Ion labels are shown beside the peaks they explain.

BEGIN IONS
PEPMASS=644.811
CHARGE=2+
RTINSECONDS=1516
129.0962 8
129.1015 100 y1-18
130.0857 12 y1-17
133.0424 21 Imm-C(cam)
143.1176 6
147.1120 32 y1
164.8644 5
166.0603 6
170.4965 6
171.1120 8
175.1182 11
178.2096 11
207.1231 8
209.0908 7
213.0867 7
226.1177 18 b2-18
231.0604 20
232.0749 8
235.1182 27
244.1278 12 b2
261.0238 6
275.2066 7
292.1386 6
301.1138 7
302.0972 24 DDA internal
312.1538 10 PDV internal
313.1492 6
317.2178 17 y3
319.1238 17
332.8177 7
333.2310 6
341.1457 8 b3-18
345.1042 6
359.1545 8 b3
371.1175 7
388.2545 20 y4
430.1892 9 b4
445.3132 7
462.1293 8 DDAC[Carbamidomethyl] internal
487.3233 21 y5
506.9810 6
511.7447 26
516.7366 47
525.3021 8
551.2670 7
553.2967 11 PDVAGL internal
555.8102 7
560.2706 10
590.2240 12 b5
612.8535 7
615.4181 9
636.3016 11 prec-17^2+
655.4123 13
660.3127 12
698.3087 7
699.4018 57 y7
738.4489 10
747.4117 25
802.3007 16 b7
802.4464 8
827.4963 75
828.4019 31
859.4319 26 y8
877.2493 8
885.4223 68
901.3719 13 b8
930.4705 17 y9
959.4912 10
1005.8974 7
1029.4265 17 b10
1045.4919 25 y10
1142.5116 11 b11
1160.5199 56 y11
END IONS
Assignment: KDDAC[Carbamidomethyl]PDVAGLK, confident
PTMs: carbamidomethylation on C5; Chemical formula: C53H89N15O20S; Calculated mass: 1287.6129 Da; Share of listed intensity explained: 49%; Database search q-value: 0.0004; Protein: OmpA/MotB domain protein (Fjoh_0697, A5FM39); Position in protein: 229-240; Organism: Flavobacterium johnsoniae; Neutral mass: 1287.607 Da

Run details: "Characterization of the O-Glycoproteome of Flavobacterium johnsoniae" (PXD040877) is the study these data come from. organism=Flavobacterium johnsoniae UW101. Sample details: strain: UW101; extract: SDS-PAGE gel bands, trypsin digest. The protein sample was treated with trypsin for digestion. The measurements were made on Orbitrap Fusion Lumos.